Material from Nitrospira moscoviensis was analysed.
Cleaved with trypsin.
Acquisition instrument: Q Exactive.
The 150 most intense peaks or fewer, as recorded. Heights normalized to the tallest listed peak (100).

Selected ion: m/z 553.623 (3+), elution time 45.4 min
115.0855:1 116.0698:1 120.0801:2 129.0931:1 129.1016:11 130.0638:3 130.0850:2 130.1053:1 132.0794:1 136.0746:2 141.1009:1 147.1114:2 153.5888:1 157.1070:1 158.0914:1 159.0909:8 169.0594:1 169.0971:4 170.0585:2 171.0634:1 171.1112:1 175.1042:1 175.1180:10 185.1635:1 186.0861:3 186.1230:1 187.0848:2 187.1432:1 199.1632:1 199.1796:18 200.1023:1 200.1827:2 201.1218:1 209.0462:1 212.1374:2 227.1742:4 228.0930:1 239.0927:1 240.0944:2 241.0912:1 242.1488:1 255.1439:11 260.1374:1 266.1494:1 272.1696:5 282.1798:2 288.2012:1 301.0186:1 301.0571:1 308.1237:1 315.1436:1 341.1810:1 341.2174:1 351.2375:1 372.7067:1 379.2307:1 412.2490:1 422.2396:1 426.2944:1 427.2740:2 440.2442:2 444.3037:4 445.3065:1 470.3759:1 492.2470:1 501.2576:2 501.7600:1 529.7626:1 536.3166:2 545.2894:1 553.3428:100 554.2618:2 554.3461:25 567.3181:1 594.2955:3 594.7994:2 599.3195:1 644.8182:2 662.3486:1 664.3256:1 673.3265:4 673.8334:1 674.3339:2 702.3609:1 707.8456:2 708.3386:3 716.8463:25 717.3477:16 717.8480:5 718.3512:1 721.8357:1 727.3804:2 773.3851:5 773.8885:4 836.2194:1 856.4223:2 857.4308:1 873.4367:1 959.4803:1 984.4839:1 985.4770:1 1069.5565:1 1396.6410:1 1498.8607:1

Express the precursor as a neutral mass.
It is 1657.847 Da, since (m/z − 1.00728) × 3 gives that value.

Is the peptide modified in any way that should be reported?
None.

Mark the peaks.
y12++ (716.8463); a2 (199.1796); y12++ isotope (717.3477); y1 (175.1180); W immonium (159.0909); y12++ 2nd isotope (717.8480); y13++ (773.3851); b2 (227.1742); y11++ (673.3265); y3 (444.3037); y13++ isotope (773.8885); internal-QG (186.0861); y9++ (594.2955); y12-NH3++ (708.3386); y8++ (501.2576); y12-H2O++ (707.8456); y6-NH3 (727.3804); y9++ isotope (594.7994); y7-NH3 (856.4223); a2 isotope (200.1827); y10++ (644.8182); y3-NH3 (427.2740); y11++ 2nd isotope (674.3339); y8-NH3 (984.4839); y6++ (372.7067); y11++ isotope (673.8334); y5-NH3 (599.3195); y12++ 3rd isotope (718.3512); y8++ isotope (501.7600); y11-H2O++ (664.3256); y7-NH3 isotope (857.4308); y3 isotope (445.3065); internal-WQ (315.1436); y8-H2O++ (492.2470); internal-LS (201.1218); y1-NH3 (158.0914); y1-H2O (157.1070)

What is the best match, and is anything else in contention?
LLSGTWQEQGDLRR 99%